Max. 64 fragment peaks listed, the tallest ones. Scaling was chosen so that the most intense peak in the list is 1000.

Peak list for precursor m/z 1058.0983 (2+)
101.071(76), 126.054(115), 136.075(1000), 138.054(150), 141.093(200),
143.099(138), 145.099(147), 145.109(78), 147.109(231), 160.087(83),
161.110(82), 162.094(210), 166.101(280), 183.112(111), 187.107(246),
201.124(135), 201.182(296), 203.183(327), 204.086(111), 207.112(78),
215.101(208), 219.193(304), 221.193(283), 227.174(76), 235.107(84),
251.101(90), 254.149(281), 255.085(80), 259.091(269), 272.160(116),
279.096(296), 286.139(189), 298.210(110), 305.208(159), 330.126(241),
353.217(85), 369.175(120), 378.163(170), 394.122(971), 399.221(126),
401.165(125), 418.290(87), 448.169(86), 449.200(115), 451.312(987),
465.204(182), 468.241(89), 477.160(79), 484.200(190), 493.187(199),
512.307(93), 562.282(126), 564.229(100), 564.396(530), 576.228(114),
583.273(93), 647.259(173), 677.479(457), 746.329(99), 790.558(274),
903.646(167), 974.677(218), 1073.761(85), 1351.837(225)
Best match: YDDVATVYDVALILLK(+304.21)
Estimated confidence: 0.99
Modified residues: an iTRAQ 8-plex tag on K16 | Calculated mass: 2114.1818 Da | Precursor mass error: +0.1 ppm | Matched intensity: 61% | Bonds covered: 12 of 15 | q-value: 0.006 | Order taken from the database: Y1-D2, T6-V7, Y8-D9
Annotated peaks: 451.312 y1 +K(+304.21), 564.396 y2 +L, 677.479 y3 +L, 790.558 y4 +I, 903.646 y5 +L, 974.677 y6 +A, 1073.761 y7 +V, 1351.837 y9 +YD, 279.096 b2 +YD, 394.122 b3 +D, 493.187 b4 +V, 564.229 b5 +A, 647.259 b6-H2O, 746.329 b7-H2O, 251.101 a2, 187.107 DV-CO internal, 215.101 DV internal, 227.174 LI internal, 254.149 VAT-H2O internal, 272.160 VAT internal, 286.139 DVA internal, 298.210 ALI internal, 330.126 DDV internal, 378.163 VYD internal, 399.221 DVAL internal, 401.165 DDVA internal, 449.200 YDVA internal, 136.075 immonium Y, 305.208 tag ion

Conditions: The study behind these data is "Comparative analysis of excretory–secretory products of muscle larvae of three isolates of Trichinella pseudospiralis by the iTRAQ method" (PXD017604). Sampled organism(s): Trichinella pseudospiralis. Proteins were subjected to digestion with trypsin. Instrument | Q Exactive.